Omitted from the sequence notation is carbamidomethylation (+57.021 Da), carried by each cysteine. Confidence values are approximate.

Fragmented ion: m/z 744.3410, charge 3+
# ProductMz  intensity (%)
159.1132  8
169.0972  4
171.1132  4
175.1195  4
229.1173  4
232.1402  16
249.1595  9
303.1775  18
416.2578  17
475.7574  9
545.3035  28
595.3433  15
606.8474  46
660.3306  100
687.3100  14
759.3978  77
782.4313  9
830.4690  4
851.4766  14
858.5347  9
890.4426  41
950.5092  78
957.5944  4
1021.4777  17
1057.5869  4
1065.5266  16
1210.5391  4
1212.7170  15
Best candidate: GYGTLQSMAATEMMVDEIAGR - 90%
Modified residues: none; Molecular formula: C92H151N25O33S3; Backbone bonds with an ion: 9 of 20
Peak annotations:
ion	m/z
y1	175.1195
y2	232.1402
y3	303.1775
y4	416.2578
y5	545.3035
y6	660.3306
y7	759.3978
y8	890.4426
y9	1021.4777
b12	1210.5391

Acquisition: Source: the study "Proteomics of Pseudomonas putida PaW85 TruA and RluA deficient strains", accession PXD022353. The biological material was derived from Pseudomonas putida KT2440. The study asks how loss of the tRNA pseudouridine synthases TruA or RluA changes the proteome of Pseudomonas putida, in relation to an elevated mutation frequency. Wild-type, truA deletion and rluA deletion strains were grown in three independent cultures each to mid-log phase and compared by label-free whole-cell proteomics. Recorded for this sample: strain: PaW85 (KT2440 isogenic); material: whole cells; genotype: wild type; medium: M9 glucose + casamino acids; time: mid-log phase. Peptides were generated by digestion with trypsin. Measurements were performed with LTQ Orbitrap XL as the instrument.